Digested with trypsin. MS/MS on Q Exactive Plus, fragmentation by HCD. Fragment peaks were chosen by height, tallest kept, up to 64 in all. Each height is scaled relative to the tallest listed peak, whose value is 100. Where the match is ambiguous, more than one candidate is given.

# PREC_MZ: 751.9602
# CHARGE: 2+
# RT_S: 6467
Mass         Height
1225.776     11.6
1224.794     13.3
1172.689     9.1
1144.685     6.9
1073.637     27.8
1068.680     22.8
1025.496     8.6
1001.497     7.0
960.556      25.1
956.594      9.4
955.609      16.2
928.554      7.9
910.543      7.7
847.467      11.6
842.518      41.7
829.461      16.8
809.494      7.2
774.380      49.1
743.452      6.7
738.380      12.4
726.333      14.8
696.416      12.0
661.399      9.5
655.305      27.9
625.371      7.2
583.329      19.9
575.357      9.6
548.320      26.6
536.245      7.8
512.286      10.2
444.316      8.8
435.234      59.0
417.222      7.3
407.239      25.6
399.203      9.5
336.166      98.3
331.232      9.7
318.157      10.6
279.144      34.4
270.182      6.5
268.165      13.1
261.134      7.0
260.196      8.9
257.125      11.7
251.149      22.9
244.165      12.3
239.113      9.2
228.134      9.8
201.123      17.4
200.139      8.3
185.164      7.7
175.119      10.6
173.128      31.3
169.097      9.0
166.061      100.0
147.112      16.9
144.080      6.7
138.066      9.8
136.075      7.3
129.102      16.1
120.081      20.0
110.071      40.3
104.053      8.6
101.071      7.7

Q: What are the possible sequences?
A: (fo)-HLGVILPAVMLALK
Confidence in the match: fairly confident, 90%

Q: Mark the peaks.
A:
m/z 166.061: b1
m/z 336.166: b3
m/z 435.234: b4
m/z 842.518: y8
m/z 110.071: immonium H
m/z 279.144: b2
m/z 548.320: b5
m/z 407.239: a4
m/z 251.149: a2
m/z 1068.680: y10
m/z 583.329: PAVMLA internal
m/z 147.112: y1
m/z 955.609: y9
m/z 129.102: y1-H2O
m/z 268.165: PAV internal
m/z 318.157: b3-H2O
m/z 512.286: PAVML internal
m/z 138.066: a1
m/z 331.232: y3
m/z 575.357: y5
m/z 399.203: PAVM internal
m/z 661.399: b6
m/z 1172.689: b11
m/z 169.097: PA internal
m/z 260.196: y2
m/z 444.316: y4
m/z 104.053: immonium M
m/z 928.554: b9
m/z 910.543: b9-H2O
m/z 417.222: b4-H2O
m/z 261.134: b2-H2O
m/z 1144.685: a11
m/z 743.452: parent-NH3++
m/z 270.182: LGV internal

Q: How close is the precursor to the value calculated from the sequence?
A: From the calculated m/z, 751.9600, an error of +0.3 ppm follows.

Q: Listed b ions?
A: b1, b2, b3, b4, b5, b6, b9 and b11.

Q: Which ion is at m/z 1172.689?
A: The peak at m/z 1172.689 is b11: the first 11 residues (HLGVILPAVML), charge 1+.